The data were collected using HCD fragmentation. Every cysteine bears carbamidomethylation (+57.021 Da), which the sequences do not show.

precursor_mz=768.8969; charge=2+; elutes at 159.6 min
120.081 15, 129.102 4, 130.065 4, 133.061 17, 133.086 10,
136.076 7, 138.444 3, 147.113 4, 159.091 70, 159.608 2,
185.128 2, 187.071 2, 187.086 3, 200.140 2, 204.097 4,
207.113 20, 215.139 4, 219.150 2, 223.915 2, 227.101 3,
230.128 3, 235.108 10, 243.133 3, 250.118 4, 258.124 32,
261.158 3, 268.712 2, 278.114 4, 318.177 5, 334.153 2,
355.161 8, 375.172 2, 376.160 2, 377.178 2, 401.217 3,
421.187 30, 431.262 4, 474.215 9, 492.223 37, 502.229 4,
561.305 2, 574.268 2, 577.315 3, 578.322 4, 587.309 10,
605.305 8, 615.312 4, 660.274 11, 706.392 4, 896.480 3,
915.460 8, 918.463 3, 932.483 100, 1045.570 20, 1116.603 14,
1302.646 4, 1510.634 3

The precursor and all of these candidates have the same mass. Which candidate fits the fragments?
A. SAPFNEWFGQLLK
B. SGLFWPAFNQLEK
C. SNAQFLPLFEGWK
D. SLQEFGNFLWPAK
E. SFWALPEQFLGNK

Pick E, SFWALPEQFLGNK. Per candidate, the matched b and y ions number 1 for A, 1 for B, 1 for C, 3 for D and 13 for E.

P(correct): 0.99
Ion assignments: 120.081 imm F | 129.102 y1-H2O | 147.113 y1 | 159.091 imm W | 185.128 int. AL | 207.113 a2 | 227.101 int. PE | 230.128 int. WA-CO | 235.108 b2 | 258.124 int. WA | 261.158 y2 | 318.177 y3 | 334.153 int. FW | 355.161 int. PEQ | 421.187 b3 | 431.262 y4 | 474.215 b4-H2O | 492.223 b4 | 502.229 int. PEQF | 561.305 y5-NH3 | 577.315 a5 | 578.322 y5 | 605.305 b5 | 615.312 int. PEQFL | 706.392 y6 | 915.460 y8-NH3 | 932.483 y8 | 1045.570 y9 | 1116.603 y10